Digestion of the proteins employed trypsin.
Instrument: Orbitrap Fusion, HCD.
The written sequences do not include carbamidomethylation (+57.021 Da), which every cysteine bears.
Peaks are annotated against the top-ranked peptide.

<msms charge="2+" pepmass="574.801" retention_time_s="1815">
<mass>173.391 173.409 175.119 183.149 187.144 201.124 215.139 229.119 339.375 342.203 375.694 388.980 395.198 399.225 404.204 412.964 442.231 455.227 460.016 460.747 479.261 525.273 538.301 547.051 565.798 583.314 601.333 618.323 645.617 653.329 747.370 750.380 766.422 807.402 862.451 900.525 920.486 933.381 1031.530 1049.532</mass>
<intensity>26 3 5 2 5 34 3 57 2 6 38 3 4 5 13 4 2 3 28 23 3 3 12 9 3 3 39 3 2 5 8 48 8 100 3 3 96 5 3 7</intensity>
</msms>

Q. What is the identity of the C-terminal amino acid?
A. Arginine (R).

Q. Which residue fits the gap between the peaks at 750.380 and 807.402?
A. Peak-to-peak difference 57.022; matches glycine (G), residue mass 57.021.

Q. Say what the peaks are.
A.
  175.12 y1+
  538.30 y4+
  653.33 y5+
  750.38 y6+
  375.69 y6++
  807.40 y7+
  404.20 y7++
  920.49 y8+
  460.75 y8++
  1049.53 y9+
  525.27 y9++
  229.12 b2+
  342.20 b3+
  399.23 b4+
  395.20 y7-H2O++
  201.12 a2+
  565.80 p-H2O++

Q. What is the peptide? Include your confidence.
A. VELGPDSYLR, near certain

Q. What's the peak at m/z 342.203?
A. That's b3+ at m/z 342.203, in other words the first 3 residues (VEL), charge 1+.